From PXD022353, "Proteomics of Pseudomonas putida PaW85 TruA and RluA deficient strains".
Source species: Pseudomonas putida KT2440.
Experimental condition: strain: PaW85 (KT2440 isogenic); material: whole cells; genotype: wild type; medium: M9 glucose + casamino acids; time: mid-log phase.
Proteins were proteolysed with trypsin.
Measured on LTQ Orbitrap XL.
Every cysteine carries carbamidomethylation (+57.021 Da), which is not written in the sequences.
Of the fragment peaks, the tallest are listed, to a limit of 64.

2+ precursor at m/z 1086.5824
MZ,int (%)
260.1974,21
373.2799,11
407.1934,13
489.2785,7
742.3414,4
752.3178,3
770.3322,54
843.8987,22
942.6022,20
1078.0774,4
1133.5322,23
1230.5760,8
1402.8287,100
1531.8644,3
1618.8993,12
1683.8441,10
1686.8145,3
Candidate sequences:
- KYDFSEPYTVSGIQALILK | 0.90
Modified residues: none; Chemical formula: C102H158N22O30; Error: -0.5 ppm; Share of listed intensity explained: 87%; From protein: Periplasmic cystine-binding protein (fliY, Q88RA6); Position in protein: 114-132; Species: Pseudomonas putida; Residues whose order the peaks leave open: K1-D3, P7-V10, S11-A15, L18-K19
Marked peaks: y2 (260.20) | y3 (373.28) | b3 (407.19) | a6 (742.34) | b6-H2O (752.32) | b6 (770.33) | b15^2+ (843.90) | y9 (942.60) | prec-NH3^2+ (1078.08) | b10 (1230.58) | y13 (1402.83) | y14 (1531.86) | y15 (1618.90) | b15 (1686.81)